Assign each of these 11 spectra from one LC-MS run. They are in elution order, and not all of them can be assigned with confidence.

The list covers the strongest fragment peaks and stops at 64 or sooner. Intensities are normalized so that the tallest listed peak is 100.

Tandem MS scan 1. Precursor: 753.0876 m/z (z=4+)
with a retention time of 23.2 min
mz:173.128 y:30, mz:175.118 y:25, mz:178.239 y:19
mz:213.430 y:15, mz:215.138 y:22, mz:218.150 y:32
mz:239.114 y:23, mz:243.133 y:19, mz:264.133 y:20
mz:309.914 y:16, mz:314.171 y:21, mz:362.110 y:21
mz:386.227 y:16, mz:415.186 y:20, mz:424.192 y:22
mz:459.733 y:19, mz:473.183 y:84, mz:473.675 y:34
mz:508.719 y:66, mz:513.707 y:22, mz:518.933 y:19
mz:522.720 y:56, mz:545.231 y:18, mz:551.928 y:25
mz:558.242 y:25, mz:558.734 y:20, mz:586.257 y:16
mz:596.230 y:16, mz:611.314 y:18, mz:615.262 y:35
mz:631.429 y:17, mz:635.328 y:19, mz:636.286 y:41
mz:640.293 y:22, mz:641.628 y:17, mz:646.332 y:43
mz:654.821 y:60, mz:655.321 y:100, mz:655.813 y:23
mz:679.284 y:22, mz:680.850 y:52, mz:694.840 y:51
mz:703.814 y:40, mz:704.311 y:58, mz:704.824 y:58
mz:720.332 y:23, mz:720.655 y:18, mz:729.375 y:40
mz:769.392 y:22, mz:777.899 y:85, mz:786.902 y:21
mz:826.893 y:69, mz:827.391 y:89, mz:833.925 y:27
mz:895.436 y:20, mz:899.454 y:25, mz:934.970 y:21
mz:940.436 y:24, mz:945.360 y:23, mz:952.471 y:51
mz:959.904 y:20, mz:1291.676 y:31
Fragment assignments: y2 = 218.150 | int(PPS[+79.9663]) = 362.110 | b8-H3PO4²⁺ = 424.192 | b8²⁺ = 473.183 | b9-H2O²⁺ = 513.707 | b9²⁺ = 522.720 | b10²⁺ = 558.242 | b11²⁺ = 615.262 | y7 = 635.328 | b6-H3PO4 = 636.286 | y14²⁺ = 646.332 | b12²⁺ = 679.284 | y15-H3PO4²⁺ = 680.850 | y16-H3PO4²⁺ = 729.375 | y17-H3PO4²⁺ = 777.899 | y17²⁺ = 826.893 | y17²⁺+i = 827.391 | y9 = 895.436 | b8 = 945.360 | y10 = 952.471 | y14 = 1291.676
Ranking: {"ADHRSS[+79.9663]PNVANQPPS[+79.9663]PGGKGPYTSGTAAK": "medium, 70%", "ADHRS[+79.9663]SPNVANQPPS[+79.9663]PGGKGPYTSGTAAK": "very low, 20%"}
Localization is not certain.

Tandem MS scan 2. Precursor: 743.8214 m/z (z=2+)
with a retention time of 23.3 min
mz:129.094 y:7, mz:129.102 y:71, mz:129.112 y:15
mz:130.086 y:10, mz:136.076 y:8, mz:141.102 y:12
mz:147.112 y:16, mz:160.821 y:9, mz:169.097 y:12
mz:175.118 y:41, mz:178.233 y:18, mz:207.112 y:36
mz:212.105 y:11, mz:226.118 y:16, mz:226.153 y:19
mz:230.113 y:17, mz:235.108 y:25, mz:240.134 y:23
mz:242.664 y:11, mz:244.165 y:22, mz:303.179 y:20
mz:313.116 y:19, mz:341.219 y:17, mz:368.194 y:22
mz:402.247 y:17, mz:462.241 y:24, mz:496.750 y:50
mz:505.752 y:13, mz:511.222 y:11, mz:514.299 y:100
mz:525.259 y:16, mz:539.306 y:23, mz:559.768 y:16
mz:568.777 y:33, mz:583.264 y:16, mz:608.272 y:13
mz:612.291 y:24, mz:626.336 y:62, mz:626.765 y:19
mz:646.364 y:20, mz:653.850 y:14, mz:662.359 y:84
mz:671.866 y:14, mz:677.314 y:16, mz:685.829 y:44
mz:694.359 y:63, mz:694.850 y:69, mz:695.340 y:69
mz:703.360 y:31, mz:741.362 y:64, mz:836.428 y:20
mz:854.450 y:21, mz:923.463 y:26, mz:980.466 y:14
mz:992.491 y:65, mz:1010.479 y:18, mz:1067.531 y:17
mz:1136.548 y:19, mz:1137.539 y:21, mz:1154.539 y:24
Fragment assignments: imm. R = 129.112 | y1 = 175.118 | a2 = 207.112 | b2 = 235.108 | y2 = 303.179 | y3 = 402.247 | y8-H3PO4²⁺ = 462.241 | y9-H3PO4²⁺ = 505.752 | y8²⁺ = 511.222 | y4 = 539.306 | y10²⁺ = 583.264 | y5 = 626.336 | y11²⁺ = 626.765 | y6 = 741.362 | y7-H2O = 836.428 | y7 = 854.450 | y8-H3PO4 = 923.463 | y10-H3PO4 = 1067.531 | y11-H3PO4 = 1154.539
Ranking: {"FSSGSS[+79.9663]IDSHVQR": "high, 98%"}

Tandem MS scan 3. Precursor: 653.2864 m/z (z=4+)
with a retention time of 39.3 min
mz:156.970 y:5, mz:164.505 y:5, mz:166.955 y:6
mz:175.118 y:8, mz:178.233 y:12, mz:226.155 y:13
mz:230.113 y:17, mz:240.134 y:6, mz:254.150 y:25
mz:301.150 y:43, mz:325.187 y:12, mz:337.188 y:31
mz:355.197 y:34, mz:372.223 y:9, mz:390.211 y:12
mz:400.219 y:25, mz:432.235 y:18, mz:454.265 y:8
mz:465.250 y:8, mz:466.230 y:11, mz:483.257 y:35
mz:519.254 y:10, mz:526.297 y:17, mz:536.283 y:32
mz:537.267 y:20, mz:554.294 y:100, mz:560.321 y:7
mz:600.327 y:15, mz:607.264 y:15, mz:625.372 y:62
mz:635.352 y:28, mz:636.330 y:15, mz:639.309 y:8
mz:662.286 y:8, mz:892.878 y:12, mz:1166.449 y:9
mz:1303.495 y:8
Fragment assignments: y1 = 175.118 | y3 = 390.211 | b3 = 432.235 | b5 = 600.327 | y5 = 607.264 | y16-H3PO4²⁺ = 892.878 | y10 = 1166.449 | y11 = 1303.495
Ranking: {"QRFPAQGS[+79.9663]IEIHEDGEEGC[+57.0215]SQR": "fairly high, 90%"}

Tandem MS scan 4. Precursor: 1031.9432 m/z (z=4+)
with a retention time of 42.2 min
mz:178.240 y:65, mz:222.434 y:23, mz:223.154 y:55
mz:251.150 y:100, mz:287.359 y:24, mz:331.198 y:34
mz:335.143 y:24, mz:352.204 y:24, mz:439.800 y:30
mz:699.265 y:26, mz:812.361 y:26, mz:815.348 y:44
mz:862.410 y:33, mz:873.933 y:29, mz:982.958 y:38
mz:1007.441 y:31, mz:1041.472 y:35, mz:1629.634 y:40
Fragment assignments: -
Ranking: unknown

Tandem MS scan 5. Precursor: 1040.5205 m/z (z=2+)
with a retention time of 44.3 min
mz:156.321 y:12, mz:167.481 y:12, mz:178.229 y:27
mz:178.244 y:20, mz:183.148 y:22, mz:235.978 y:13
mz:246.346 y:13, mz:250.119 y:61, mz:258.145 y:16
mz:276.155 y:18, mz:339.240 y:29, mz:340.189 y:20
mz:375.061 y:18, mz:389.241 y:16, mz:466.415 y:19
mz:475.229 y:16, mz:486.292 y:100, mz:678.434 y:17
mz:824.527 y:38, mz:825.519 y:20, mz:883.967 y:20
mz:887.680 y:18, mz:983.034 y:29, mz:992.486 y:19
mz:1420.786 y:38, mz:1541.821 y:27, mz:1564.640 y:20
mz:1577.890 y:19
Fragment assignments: a2 = 250.119 | y2-H2O = 258.145 | y2 = 276.155 | int(PIK) = 339.240 | int(PEI) = 340.189 | y3 = 389.241 | b4-H2O = 475.229 | y4 = 486.292 | y7 = 824.527 | y12 = 1420.786
Ranking: {"NYKSS[+79.9663]PEIQEPIKPLEK": "low, 55%", "NYKS[+79.9663]SPEIQEPIKPLEK": "very low, 35%"}
Localization is not certain.

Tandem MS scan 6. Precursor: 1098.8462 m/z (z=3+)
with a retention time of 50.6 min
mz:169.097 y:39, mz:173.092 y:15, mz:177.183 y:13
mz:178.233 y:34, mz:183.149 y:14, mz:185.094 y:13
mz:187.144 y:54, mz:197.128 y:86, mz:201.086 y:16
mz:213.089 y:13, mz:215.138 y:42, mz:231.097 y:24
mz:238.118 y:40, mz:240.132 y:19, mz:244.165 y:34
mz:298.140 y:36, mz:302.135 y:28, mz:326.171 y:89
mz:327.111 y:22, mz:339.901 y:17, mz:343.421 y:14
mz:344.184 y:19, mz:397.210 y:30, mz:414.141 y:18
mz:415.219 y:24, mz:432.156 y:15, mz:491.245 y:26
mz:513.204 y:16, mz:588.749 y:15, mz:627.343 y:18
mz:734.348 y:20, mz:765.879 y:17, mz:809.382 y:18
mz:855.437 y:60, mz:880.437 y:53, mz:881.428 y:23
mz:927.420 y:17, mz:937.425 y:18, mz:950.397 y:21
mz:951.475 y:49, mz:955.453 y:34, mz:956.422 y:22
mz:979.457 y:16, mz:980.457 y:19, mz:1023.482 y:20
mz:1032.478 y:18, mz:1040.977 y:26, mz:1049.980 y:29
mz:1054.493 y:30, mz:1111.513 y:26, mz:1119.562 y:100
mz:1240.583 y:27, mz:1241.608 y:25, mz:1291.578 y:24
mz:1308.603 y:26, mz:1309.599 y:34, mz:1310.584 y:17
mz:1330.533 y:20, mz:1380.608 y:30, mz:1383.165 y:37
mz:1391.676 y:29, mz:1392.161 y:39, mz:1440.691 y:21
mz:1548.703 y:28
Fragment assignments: a2 = 187.144 | b2-H2O = 197.128 | b2 = 215.138 | int(PAA) = 240.132 | int(EAP) = 298.140 | int(TEA) = 302.135 | b3-H2O = 326.171 | b3 = 344.184 | y7²⁺ = 397.210 | b4 = 415.219 | int(PSC[+57.0215]S) = 432.156 | y4 = 491.245 | y8 = 880.437 | b9-H2O = 927.420 | y9 = 951.475 | b10 = 1032.478 | y11 = 1119.562 | y28-H3PO4²⁺ = 1391.676
Ranking: {"LTEAPSC[+57.0215]SVSISHVGPIADSS[+79.9663]PAASSSKSQEK": "low, 60%", "LTEAPSC[+57.0215]SVSISHVGPIADS[+79.9663]SPAASSSKSQEK": "very low, 15%", "LTEAPSC[+57.0215]SVSIS[+79.9663]HVGPIADSSPAASSSKSQEK": "very low, 5%"}
Localization is not certain.

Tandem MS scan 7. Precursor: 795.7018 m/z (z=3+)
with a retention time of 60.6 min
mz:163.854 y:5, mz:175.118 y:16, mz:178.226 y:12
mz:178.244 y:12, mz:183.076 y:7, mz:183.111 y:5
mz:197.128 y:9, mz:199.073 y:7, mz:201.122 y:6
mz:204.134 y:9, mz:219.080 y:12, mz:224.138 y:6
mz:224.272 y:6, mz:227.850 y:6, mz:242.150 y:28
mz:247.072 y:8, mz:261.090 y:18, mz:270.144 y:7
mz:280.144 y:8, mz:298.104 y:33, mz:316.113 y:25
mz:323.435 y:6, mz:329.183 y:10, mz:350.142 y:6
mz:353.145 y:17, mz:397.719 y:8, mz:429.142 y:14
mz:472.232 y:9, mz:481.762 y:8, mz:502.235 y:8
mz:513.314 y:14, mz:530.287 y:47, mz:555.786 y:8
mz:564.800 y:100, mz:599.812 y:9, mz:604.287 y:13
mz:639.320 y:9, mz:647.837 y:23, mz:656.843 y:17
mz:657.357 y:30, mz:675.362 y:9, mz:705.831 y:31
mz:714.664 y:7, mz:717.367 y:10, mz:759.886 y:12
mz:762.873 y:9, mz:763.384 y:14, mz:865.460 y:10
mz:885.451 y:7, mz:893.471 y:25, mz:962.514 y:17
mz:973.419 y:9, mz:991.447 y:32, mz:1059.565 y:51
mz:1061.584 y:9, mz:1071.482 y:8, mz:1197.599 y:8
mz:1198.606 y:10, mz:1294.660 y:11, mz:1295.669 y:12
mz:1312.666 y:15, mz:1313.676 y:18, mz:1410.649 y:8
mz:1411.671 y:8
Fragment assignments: y1 = 175.118 | b2-H2O = 183.076 | int(SI-H2O) = 183.111 | int(SI) = 201.122 | int(MS) = 219.080 | int(IQ) = 242.150 | int(DM) = 247.072 | b3-H2O = 298.104 | b3 = 316.113 | y6²⁺ = 329.183 | y7²⁺ = 397.719 | b4-H2O = 429.142 | y9²⁺ = 481.762 | y4 = 513.314 | y10²⁺ = 530.287 | y11-H3PO4²⁺ = 564.800 | y13-H3PO4²⁺ = 656.843 | y13²⁺ = 705.831 | y8 = 865.460 | y9 = 962.514 | y10 = 1059.565 | y13-H3PO4 = 1312.666 | y13-H3PO4+i = 1313.676 | y13 = 1410.649
Ranking: {"EADMSSIQIPSS[+79.9663]PPAHGSPQLR": "medium, 80%", "EADMSSIQIPS[+79.9663]SPPAHGSPQLR": "very low, 10%"}
Localization is not certain.

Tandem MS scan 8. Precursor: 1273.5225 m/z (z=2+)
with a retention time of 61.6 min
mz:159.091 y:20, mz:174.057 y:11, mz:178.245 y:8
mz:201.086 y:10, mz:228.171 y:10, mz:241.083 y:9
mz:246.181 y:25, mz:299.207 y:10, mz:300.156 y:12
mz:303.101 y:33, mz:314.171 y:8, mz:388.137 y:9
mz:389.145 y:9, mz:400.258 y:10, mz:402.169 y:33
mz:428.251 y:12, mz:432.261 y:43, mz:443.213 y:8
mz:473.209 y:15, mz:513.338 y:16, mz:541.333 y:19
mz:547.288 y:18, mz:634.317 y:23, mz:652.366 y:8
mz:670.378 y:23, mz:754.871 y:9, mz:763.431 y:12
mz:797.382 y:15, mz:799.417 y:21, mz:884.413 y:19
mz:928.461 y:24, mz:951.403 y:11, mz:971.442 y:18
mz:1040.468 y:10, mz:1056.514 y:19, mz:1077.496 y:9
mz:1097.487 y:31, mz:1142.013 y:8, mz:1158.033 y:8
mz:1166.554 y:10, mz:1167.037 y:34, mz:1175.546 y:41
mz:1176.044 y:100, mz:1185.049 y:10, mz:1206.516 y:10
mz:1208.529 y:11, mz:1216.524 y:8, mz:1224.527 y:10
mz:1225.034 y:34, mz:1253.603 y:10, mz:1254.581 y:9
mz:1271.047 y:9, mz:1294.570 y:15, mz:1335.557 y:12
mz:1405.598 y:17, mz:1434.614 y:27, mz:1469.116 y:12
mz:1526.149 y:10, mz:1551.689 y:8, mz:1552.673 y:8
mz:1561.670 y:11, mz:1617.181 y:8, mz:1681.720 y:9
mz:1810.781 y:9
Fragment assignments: imm. W = 159.091 | b2 = 228.171 | y2 = 246.181 | b3 = 299.207 | int(VAE) = 300.156 | int(AEL) = 314.171 | int(EEE) = 388.137 | int(SDW) = 389.145 | a4 = 400.258 | b4 = 428.251 | y3 = 432.261 | int(AELE) = 443.213 | a5 = 513.338 | b5 = 541.333 | y4 = 547.288 | y5 = 634.317 | b6-H2O = 652.366 | b6 = 670.378 | y6 = 797.382 | b7 = 799.417 | y7 = 884.413 | b8 = 928.461 | y8 = 971.442 | y9-H3PO4 = 1040.468 | b9 = 1056.514 | y10-H3PO4 = 1097.487 | p-H3PO4²⁺ = 1224.527 | b11-H3PO4 = 1253.603
Ranking: {"KVAELEEEQS[+79.9663]QGS[+79.9663]SSYSDWVK": "fairly high, 90%", "KVAELEEEQS[+79.9663]QGSS[+79.9663]SYSDWVK": "very low, 5%"}
Localization is not certain.

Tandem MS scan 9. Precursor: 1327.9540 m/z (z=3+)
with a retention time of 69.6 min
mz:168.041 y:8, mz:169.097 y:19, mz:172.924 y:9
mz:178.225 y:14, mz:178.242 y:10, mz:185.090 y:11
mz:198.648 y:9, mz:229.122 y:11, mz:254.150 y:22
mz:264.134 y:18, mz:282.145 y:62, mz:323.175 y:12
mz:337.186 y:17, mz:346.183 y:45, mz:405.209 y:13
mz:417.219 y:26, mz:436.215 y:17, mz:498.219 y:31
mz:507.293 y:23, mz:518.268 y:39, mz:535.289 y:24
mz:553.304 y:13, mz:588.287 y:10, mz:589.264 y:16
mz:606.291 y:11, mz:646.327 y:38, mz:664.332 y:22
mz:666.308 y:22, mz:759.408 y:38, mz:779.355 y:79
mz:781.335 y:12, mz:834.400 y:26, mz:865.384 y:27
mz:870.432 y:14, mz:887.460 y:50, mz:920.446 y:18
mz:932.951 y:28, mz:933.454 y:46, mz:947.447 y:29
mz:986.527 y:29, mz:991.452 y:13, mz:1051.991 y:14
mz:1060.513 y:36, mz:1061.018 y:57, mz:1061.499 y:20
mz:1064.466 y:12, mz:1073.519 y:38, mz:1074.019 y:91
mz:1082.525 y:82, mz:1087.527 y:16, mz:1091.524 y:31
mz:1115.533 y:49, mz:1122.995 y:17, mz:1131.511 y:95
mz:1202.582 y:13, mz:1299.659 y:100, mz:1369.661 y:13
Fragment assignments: int(PGV) = 254.150 | a2 = 264.134 | int(SPP) = 282.145 | int(PAPA) = 337.186 | y4 = 346.183 | b3 = 405.209 | y5 = 417.219 | int(PPSPG) = 436.215 | int(PGVED) = 498.219 | y6 = 518.268 | int(PPSPGV) = 535.289 | b5-H2O = 588.287 | b5-NH3 = 589.264 | b5 = 606.291 | y7 = 646.327 | y8 = 759.408 | y9-NH3 = 870.432 | y9 = 887.460 | y10 = 986.527 | y22-H3PO4²⁺ = 1082.525 | y22-NH3²⁺ = 1122.995 | y22²⁺ = 1131.511 | y13 = 1299.659
Ranking: {"QYLNSPPSPGVEDPAPAPPSPGVC[+57.0215]TS[+79.9663]PSEVQLQTAGGGR": "low, 60%", "QYLNSPPSPGVEDPAPAPPS[+79.9663]PGVC[+57.0215]TSPSEVQLQTAGGGR": "very low, 15%", "QYLNSPPSPGVEDPAPAPPSPGVC[+57.0215]T[+79.9663]SPSEVQLQTAGGGR": "very low, 10%"}
Localization is not certain.

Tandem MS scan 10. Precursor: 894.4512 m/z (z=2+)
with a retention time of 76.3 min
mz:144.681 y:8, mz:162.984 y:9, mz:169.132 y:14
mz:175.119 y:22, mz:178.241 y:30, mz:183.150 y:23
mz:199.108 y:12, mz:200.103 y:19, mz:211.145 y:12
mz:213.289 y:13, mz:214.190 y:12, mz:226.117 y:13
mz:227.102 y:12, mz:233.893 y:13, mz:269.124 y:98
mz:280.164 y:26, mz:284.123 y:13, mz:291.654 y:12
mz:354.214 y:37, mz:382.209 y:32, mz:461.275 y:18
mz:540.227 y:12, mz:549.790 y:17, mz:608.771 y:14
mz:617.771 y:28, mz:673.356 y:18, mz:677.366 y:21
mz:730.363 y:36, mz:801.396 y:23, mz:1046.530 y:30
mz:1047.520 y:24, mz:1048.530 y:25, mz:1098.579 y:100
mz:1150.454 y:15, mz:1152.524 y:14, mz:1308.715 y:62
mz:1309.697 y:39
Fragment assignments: int(LP-CO) = 183.150 | b2 = 200.103 | int(LP) = 211.145 | int(AGP) = 226.117 | b3-H3PO4 = 269.124 | int(PDA) = 284.123 | b4-H3PO4 = 382.209 | y5 = 461.275 | y12²⁺ = 549.790 | y7 = 673.356 | y8 = 730.363 | y9 = 801.396 | y12 = 1098.579 | y14 = 1308.715
Ranking: {"AQS[+79.9663]LPLPSLAGPDASVGK": "fairly high, 90%"}

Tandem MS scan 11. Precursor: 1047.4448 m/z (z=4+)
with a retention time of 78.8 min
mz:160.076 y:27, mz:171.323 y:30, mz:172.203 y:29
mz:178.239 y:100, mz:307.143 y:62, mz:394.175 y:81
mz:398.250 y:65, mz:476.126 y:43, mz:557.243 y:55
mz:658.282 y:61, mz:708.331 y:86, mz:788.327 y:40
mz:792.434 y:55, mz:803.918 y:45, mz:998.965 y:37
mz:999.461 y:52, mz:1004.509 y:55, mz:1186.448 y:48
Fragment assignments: y2 = 307.143 | y3 = 394.175 | b3 = 398.250 | y4 = 557.243 | y5 = 658.282 | b7-H3PO4 = 792.434
Ranking: {"IRQPS[+79.9663]IDLTDDDQTSSVPHSAISDIMSS[+79.9663]DQETYSC[+57.0215]K": "very low, 25%", "IRQPS[+79.9663]IDLTDDDQTSSVPHSAISDIMS[+79.9663]SDQETYSC[+57.0215]K": "very low, 15%"}
Localization is not certain.

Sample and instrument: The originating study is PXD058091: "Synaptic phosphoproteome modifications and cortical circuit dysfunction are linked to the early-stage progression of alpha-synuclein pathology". The material is from Mus musculus. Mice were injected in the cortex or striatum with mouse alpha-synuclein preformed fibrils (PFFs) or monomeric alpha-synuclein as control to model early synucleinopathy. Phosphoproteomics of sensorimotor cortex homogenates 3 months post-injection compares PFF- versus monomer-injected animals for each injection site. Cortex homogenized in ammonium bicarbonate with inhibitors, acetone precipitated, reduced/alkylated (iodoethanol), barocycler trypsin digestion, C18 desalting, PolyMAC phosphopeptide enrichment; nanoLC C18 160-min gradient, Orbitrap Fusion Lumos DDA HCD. The sample: strain: C57; material: sensorimotor cortex homogenate; treatment: alpha-synuclein preformed fibrils; time: 3 months post-injection; extract: phosphopeptide enrichment (PolyMAC). The digest was prepared with trypsin. Spectra from Orbitrap Fusion Lumos, fragmentation method HCD.